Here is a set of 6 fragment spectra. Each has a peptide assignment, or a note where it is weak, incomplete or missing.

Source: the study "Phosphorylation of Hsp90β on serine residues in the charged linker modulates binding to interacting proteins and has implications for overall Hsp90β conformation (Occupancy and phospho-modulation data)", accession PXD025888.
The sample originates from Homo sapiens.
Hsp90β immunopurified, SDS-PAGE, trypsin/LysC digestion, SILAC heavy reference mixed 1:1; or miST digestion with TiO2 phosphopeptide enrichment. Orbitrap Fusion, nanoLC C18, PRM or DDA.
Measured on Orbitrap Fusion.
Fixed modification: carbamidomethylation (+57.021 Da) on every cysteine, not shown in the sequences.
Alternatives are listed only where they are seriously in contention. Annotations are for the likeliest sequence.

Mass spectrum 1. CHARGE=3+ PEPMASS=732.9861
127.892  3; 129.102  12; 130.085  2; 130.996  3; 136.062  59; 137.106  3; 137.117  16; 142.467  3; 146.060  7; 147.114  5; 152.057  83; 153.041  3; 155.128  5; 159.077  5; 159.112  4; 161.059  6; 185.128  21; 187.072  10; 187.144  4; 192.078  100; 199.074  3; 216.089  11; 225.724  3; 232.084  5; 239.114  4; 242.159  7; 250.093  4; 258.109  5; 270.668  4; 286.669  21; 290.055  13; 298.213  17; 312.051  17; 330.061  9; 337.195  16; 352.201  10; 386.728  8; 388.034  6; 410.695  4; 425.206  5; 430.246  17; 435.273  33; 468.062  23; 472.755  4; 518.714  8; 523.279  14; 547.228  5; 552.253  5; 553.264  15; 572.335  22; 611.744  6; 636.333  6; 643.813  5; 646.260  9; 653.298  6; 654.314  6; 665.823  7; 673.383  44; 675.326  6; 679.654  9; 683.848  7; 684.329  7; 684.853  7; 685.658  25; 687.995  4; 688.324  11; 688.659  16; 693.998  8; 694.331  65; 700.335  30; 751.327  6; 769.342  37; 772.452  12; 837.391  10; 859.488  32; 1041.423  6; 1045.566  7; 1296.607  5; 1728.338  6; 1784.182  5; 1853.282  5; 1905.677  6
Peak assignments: 673.383 y5 | 769.342 b6 | 435.273 y3 | 859.488 y7 | 700.335 parent-H3PO4 3+ | 572.335 y4 | 286.669 y4 2+ | 185.128 y1 | 430.246 y7 2+ | 298.213 y2 | 337.195 y5 2+ | 553.264 b4 | 523.279 y9 2+ | 772.452 y6 | 386.728 y6 2+ | 665.823 y12-H3PO4 2+ | 654.314 b5 | 751.327 b6-H2O | 425.206 b3
Peptide candidates: {"R[+10.0083]EEQTDTS[+79.9663]DGESVTHHIR[+10.0083]": "70%", "R[+10.0083]EEQTDT[+79.9663]SDGESVTHHIR[+10.0083]": "25%"}
Positional isomers that this scan does not fully resolve.

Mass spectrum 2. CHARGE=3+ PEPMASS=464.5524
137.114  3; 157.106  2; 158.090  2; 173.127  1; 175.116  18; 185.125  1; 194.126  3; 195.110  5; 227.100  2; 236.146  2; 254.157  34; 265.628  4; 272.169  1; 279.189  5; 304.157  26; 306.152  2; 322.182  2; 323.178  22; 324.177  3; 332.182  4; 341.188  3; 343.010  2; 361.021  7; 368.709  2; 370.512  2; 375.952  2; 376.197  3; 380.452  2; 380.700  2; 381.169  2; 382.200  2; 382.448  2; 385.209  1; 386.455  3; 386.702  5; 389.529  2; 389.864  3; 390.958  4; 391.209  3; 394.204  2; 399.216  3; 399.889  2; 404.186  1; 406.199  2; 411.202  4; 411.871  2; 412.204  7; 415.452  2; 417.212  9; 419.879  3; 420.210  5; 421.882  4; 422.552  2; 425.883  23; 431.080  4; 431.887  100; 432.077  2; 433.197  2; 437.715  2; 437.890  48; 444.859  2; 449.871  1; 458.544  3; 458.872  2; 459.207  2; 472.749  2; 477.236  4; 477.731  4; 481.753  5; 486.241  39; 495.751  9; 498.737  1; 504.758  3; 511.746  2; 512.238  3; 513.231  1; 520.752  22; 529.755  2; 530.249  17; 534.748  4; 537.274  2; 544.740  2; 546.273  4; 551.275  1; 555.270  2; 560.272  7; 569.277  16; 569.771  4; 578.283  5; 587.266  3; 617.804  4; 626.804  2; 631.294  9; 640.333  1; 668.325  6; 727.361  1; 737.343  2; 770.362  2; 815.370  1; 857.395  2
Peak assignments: 431.887 parent-H3PO4 3+ | 486.241 y8 2+ | 254.157 b2 | 304.157 y2 | 520.752 y9-H3PO4 2+ | 323.178 b3-H3PO4 | 175.116 y1 | 530.249 y4 | 569.277 y10-H3PO4 2+ | 631.294 y5 | 495.751 b9-H3PO4 2+ | 560.272 b10-H3PO4 2+ | 668.325 int PSRTPE | 332.182 b6-H3PO4 2+ | 569.771 y10-H3PO4 2+ isotope | 477.236 y8-H2O 2+ | 265.628 y4 2+ | 477.731 y8-NH3 2+ | 512.238 y4-H2O | 341.188 int PSR | 458.544 parent-H2O 3+ | 324.177 b3-H3PO4 isotope | 227.100 int PE | 158.090 y1-NH3 | 459.207 parent-NH3 3+ isotope | 157.106 y1-H2O | 394.204 y6 2+ | 437.715 y7 2+ | 236.146 b2-H2O | 770.362 y6-NH3 | 433.197 y3 | 381.169 b6 2+ | 458.872 parent-NH3 3+ | 857.395 y7-NH3 | 544.740 b9 2+
Peptide candidates: {"RPS[+79.9663]PSRTPEER": "98%"}
Formula: C53H91N20O22P | Calculated monoisotopic mass: 1390.6354 Da | Bonds covered: 9 of 10

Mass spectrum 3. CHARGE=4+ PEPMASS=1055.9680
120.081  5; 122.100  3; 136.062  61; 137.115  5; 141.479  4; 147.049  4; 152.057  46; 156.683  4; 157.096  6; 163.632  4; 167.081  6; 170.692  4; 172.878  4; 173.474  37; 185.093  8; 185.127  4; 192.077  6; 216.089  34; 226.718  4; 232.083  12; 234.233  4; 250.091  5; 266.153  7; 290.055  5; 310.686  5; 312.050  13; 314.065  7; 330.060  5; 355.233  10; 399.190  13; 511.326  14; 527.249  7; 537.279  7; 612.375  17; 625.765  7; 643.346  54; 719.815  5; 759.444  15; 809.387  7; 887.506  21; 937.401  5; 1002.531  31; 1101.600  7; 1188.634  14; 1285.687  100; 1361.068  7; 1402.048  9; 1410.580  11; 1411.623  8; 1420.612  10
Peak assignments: no assignments
Peptide candidates: no reliable match

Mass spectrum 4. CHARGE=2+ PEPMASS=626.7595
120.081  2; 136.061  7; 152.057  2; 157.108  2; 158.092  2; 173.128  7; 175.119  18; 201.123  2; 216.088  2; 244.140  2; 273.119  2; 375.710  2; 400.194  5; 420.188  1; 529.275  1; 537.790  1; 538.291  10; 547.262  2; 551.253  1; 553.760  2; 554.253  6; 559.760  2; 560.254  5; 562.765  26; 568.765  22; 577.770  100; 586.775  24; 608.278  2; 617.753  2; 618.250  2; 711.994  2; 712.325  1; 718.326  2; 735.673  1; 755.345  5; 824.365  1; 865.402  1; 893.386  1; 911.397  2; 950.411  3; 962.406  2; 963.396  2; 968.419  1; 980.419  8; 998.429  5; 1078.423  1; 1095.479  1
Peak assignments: 577.770 parent-H3PO4 2+ | 175.119 y1 | 980.419 b9-H3PO4 | 400.194 b4-H3PO4 | 998.429 y9-H3PO4 | 755.345 y6 | 608.278 y5 | 120.081 Imm-F | 718.326 b7-H3PO4 | 157.108 y1-H2O | 618.250 parent-NH3 2+ | 273.119 y2-NH3 | 244.140 b2 | 158.092 y1-NH3 | 911.397 y8-H3PO4 | 547.262 b5-H3PO4 | 617.753 parent-H2O 2+ | 824.365 y7-H3PO4 | 551.253 y4 | 420.188 y3-NH3 | 865.402 b8-H3PO4
Peptide candidates: {"RSSS[+79.9663]FGNFDR": "80%", "RSS[+79.9663]SFGNFDR": "15%"}
Positional isomers that this scan does not fully resolve.

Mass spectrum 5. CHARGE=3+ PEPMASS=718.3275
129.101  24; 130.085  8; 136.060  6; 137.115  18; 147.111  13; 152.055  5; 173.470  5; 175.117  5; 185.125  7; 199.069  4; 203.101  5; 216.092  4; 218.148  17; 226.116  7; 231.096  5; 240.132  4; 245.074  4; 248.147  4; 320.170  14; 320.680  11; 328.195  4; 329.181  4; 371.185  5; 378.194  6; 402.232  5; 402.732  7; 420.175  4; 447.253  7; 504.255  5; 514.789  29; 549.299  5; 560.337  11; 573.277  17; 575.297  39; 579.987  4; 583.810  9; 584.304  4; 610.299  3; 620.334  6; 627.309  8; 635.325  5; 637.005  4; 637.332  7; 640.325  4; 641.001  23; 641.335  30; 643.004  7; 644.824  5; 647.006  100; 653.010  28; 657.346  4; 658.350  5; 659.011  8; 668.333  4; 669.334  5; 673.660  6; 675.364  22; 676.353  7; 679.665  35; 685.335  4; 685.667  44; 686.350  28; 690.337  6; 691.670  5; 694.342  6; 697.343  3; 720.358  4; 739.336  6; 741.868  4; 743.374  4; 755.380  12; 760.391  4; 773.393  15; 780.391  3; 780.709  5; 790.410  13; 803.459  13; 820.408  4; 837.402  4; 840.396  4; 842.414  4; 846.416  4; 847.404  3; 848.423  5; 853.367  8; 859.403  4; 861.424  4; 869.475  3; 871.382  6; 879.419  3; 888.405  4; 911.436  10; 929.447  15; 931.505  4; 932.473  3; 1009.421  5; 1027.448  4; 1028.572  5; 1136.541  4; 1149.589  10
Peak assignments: 685.667 parent-H3PO4 3+ | 514.789 y9 2+ | 686.350 b6-H3PO4 | 129.101 y1-H2O | 675.364 y6 | 218.148 y2 | 573.277 b5-H3PO4 | 773.393 b7-H3PO4 | 320.170 b2 | 147.111 y1 | 803.459 y7 | 560.337 y5 | 130.085 y1-NH3 | 853.367 b7-H2O | 447.253 y4 | 549.299 y10-H3PO4 2+ | 1028.572 y9 | 402.232 y7 2+ | 504.255 b4 | 329.181 y3-NH3 | 931.505 y8 | 328.195 y3-H2O | 657.346 y6-H2O | 741.868 y13 2+
Peptide candidates: {"RYPSS[+79.9663]ISSS[+79.9663]PQKDLTQAK": "85%", "RYPS[+79.9663]SISSS[+79.9663]PQKDLTQAK": "5%"}
Positional isomers that this scan does not fully resolve.
Formula: C85H143N25O36P2 | Calculated monoisotopic mass: 2151.9603 Da | Bonds covered: 11 of 17

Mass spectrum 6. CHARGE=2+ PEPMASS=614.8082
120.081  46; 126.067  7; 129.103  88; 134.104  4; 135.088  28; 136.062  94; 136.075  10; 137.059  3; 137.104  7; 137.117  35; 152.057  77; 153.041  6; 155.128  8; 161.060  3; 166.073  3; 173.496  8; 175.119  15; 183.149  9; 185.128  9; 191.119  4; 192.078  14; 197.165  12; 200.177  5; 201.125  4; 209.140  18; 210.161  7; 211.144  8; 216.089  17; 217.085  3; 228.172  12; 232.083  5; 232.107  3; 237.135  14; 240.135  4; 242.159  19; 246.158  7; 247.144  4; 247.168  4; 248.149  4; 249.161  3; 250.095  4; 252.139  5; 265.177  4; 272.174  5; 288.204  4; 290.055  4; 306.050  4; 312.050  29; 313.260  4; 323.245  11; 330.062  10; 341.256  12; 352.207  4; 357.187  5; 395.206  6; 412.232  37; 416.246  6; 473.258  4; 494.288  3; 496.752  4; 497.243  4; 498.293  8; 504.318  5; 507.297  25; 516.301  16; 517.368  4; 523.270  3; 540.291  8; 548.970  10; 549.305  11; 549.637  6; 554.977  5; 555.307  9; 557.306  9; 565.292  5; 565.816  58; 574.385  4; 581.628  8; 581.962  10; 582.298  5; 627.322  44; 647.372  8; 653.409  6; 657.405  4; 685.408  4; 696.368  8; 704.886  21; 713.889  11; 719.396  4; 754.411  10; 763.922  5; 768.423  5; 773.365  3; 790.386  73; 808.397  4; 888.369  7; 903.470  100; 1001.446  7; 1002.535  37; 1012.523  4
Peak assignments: 903.470 y8-H3PO4 | 790.386 y7-H3PO4 | 565.816 parent-H3PO4 2+ | 627.322 y6-H3PO4 | 1002.535 y9-H3PO4 | 412.232 y4-H3PO4 | 175.119 y1 | 341.256 b3 | 228.172 b2 | 323.245 b3-H2O | 136.075 Imm-Y | 211.144 b2-NH3 | 540.291 y5-H3PO4 | 210.161 b2-H2O | 246.158 y2 | 1001.446 y8 | 888.369 y7 | 504.318 b4 | 200.177 a2 | 313.260 a3
Peptide candidates: {"KVIYSQPS[+79.9663]AR": "98%"}
Formula: C51H86N15O18P | Calculated monoisotopic mass: 1227.6013 Da | Bonds covered: 5 of 9